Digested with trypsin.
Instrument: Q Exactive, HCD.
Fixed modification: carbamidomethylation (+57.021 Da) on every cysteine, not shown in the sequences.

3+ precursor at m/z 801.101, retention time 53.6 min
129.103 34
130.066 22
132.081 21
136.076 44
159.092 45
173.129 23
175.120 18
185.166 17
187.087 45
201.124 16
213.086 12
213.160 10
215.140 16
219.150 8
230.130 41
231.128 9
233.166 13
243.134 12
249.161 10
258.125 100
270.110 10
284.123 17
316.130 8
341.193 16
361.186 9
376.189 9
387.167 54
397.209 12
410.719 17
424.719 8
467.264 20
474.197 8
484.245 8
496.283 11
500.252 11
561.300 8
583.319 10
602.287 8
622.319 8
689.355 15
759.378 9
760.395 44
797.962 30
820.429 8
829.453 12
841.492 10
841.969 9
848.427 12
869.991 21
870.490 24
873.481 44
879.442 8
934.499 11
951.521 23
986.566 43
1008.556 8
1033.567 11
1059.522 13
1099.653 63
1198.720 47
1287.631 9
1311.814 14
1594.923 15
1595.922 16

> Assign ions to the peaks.
y1+ at 175.120, y4+ at 561.300, y5+ at 689.355, y6+ at 760.395, y7+ at 873.481, y8+ at 986.566, y9+ at 1099.653, y10+ at 1198.720, y11+ at 1311.814, y14+ at 1594.923, y14++ at 797.962, y16++ at 869.991, y17++ at 951.521, b2+ at 258.125, b3+ at 387.167, b4+ at 500.252, a2+ at 230.130, int LV-CO at 185.166, int PN(+0.98) at 213.086, int LV at 213.160, int EL-CO at 215.140, int EL at 243.134, int PN(+0.98)A at 284.123, int WE at 316.130, int PN(+0.98)AL at 397.209, immonium Y at 136.076, immonium W at 159.092, y16++ 13C at 870.490, y14+ 13C at 1595.922

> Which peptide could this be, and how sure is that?
AWELYGSPN(+0.98)ALVLLIAQEKER
Confidence: strong